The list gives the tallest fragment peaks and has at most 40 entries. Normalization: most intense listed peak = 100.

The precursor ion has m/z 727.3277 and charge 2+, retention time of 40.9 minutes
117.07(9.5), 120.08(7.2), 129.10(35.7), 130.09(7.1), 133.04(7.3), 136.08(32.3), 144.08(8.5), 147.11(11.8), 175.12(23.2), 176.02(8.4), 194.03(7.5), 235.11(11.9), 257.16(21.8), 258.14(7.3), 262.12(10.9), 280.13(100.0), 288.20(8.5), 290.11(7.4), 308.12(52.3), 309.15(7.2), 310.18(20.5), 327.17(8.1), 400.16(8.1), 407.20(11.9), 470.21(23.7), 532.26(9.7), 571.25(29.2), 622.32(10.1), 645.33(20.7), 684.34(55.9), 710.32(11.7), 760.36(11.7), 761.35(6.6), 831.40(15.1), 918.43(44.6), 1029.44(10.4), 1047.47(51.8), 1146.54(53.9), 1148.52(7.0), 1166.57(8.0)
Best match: (+57.02)-SYVESADNNEIR
Confidence in the match: doubtful, 30%
Measured neutral mass: 1452.641 Da
Fragment matches: y1 = 175.12, y2 = 288.20, y5 = 645.33, y6 = 760.36, y7 = 831.40, y8 = 918.43, y9 = 1047.47, y10 = 1146.54, b2 = 308.12, b3 = 407.20, a1 = 117.07, a2 = 280.13, Imm-Y = 136.08

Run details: Sample from Tenebrio molitor. The sample: material: ovary; time: 1 days post-eclosion. The protease used was trypsin. Spectra were acquired by HCD fragmentation; the instrument was Q Exactive HF.